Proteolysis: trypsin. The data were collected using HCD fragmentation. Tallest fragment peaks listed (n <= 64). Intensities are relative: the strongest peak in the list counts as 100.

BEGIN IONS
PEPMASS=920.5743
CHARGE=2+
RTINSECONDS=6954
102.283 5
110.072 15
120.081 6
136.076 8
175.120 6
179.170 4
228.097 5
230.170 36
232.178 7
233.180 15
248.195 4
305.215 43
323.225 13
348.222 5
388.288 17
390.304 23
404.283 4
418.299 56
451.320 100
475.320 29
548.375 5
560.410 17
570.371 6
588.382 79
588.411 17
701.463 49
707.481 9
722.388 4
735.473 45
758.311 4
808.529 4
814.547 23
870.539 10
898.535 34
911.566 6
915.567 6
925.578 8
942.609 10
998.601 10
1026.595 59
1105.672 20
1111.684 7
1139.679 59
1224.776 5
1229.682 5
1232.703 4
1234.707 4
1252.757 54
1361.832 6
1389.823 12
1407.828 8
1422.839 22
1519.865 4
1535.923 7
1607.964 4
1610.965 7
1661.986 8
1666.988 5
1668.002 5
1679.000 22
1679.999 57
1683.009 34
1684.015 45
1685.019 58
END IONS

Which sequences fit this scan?
- [+304.2071]-LGLFYQLLHK[+304.2071] (confidence 0.99)

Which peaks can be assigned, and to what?
y1+ 451.320, y2+ 588.382, y3+ 701.463, y4+ 814.547, y5+ 942.609, y6+ 1105.672, y9+ 1422.839, b1+ 418.299, b2+ 475.320, b4+ 735.473, b5+ 898.535, b6+ 1026.595, b7+ 1139.679, b8+ 1252.757, b9+ 1389.823, y2-H2O+ 570.371, y5-NH3+ 925.578, a1+ 390.304, a3+ 560.410, a4+ 707.481, a5+ 870.539, a6+ 998.601, a7+ 1111.684, a8+ 1224.776, a9+ 1361.832, prec-H2O++ 911.566, H immonium 110.072, F immonium 120.081, Y immonium 136.076, cleaved tag 305.215

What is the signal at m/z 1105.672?
The ion observed at m/z 1105.672 is y6+. It represents the last 6 residues (YQLLHK), charge 1+.

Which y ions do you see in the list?
y1, y2, y3, y4, y5, y6 and y9.